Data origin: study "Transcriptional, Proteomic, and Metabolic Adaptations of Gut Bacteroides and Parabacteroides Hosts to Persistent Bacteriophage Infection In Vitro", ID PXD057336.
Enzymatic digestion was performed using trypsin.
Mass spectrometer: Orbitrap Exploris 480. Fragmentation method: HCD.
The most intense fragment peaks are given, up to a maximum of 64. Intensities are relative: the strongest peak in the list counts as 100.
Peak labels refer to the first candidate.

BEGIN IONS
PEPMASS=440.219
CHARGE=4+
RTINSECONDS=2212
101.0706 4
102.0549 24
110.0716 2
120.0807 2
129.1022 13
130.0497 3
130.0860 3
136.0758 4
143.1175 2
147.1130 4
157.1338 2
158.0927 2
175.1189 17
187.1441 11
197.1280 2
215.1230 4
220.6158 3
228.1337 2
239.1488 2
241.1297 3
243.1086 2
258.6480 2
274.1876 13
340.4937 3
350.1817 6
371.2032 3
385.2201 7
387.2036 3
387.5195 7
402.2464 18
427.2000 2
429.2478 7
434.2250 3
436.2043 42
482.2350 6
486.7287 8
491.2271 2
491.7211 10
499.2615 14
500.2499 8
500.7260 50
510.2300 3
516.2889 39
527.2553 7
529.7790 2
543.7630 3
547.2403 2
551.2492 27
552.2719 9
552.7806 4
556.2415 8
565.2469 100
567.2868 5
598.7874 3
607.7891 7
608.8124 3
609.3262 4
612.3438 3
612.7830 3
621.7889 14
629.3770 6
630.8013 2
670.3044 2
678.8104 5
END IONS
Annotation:
ion	m/z
y1 +R	175.1189
y2 +V	274.1876
y3 +Q	402.2464
y4 +N	516.2889
y4 2+	258.6480
y5 +L	629.3770
b3 +VRD	371.2032
b6 2+ +GRD	350.1817
b8 2+ +GD	436.2043
b9 2+ +E	500.7260
b10 2+ +E	565.2469
b11 2+ +L	621.7889
b12 2+ +N	678.8104
y1-NH3	158.0927
y3-NH3	385.2201
y4-NH3	499.2615
y5-NH3	612.3438
b2-NH3	239.1488
b2-NH3 2+	120.0807
b8-H2O 2+	427.2000
b9-H2O 2+	491.7211
b10-H2O 2+	556.2415
b11-H2O 2+	612.7830
int LN	228.1337
int NQ	243.1086
immonium Q	101.0706
immonium E	102.0549
Proposed sequence: VRDGRDGDEELNQVR (very high, 99%)
Formula: C69H116N26O28 | Monoisotopic mass: 1756.8452 Da | Intensity explained: 68% | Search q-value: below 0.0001 | Precursor neutral mass: 1756.847 Da | Order not shown by the fragments: V1-D3, G4-D6, G7-D8